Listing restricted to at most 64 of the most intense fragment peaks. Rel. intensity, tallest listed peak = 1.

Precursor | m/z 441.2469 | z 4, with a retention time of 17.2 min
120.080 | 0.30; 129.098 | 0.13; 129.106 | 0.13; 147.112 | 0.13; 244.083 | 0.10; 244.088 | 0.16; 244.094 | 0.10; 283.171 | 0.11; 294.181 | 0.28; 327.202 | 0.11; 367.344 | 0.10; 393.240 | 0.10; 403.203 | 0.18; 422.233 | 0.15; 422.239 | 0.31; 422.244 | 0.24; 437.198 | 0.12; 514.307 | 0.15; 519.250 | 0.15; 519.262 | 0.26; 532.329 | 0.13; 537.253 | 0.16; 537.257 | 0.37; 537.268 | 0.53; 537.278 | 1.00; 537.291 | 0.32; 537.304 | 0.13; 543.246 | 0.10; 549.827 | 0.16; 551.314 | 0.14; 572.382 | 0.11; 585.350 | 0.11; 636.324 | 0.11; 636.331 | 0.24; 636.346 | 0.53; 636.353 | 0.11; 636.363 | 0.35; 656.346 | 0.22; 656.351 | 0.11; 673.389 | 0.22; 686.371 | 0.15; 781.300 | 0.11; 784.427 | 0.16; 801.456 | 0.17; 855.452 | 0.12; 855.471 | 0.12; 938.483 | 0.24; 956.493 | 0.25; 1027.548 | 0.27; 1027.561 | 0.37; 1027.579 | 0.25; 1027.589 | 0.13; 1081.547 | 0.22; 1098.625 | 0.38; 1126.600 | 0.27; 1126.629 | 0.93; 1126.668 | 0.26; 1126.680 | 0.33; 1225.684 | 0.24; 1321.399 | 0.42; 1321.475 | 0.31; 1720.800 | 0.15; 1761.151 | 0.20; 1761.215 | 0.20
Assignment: KPAPDFKATAVVDGAFK (99%)
Modifications: none; Precursor error: +7.0 ppm; Backbone bonds with an ion: 10 of 16; Source protein: Peroxiredoxin-2 (PRDX2, P32119); Position in protein: 10-26; Taxon: Homo sapiens; Observed mass: 1760.958 Da; Residues the ladder does not order: K1-F6, G14-A15
Ions assigned: 147.112 (y1), 294.181 (y2), 422.239 (y4), 537.268 (y5), 636.331 (y6), 656.346 (b6), 784.427 (b7), 855.471 (b8), 956.493 (b9), 1027.561 (b10), 1126.629 (b11), 1225.684 (b12), 519.262 (y5-H2O), 938.483 (b9-H2O), 1098.625 (a11), 244.094 (int(DGA)), 120.080 (imm F)

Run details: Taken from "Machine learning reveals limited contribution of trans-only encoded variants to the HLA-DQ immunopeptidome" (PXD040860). The sample was prepared from Homo sapiens. Sample details: run type: fraction series; strain: IHW09063; material: HLA-homozygous B lymphoblastoid cells; medium: RPMI with 15% fetal bovine serum and sodium pyruvate; extract: HLA-DQ-bound peptides (SPVL3 antibody affinity eluate); fraction: RP-HPLC fraction 20. Protease treatment was omitted before the peptides were measured. For these measurements the instrument was TripleTOF 5600.